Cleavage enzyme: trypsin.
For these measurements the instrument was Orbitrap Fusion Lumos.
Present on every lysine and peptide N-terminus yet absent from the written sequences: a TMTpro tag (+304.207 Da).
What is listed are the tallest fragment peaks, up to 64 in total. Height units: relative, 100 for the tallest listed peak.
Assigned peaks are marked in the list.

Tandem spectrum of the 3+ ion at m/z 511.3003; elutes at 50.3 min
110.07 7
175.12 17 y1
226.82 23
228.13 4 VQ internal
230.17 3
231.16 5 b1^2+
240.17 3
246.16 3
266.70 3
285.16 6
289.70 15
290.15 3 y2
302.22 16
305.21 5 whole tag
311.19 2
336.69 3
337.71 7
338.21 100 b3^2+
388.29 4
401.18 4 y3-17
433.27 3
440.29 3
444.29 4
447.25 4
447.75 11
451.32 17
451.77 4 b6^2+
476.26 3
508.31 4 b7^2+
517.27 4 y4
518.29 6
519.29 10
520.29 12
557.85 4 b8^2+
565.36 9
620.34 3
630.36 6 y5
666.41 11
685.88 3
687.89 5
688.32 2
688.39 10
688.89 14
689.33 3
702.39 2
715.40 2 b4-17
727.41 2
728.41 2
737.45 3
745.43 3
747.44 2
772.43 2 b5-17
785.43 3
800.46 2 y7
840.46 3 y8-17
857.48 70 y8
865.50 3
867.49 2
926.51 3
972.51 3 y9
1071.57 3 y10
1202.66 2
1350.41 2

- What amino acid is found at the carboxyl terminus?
  R (arginine).

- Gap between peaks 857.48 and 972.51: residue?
  The gap comes to 115.03. The residue that fits is asparagine (N) with deamidation, residue mass 115.03.

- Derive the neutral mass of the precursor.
  Multiplying (m/z − 1.00728) by 3 gives a neutral mass of 1530.879 Da.

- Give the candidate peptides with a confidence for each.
  1. RVN(+0.98)GGLLVQDR (99%)

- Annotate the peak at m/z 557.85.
  m/z 557.85: b8^2+, the first 8 residues (RVNGGLLV), charge 2+.

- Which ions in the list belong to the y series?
  y1, y2, y4, y5, y7, y8, y9 and y10.

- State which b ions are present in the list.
  b1, b3, b6, b7 and b8.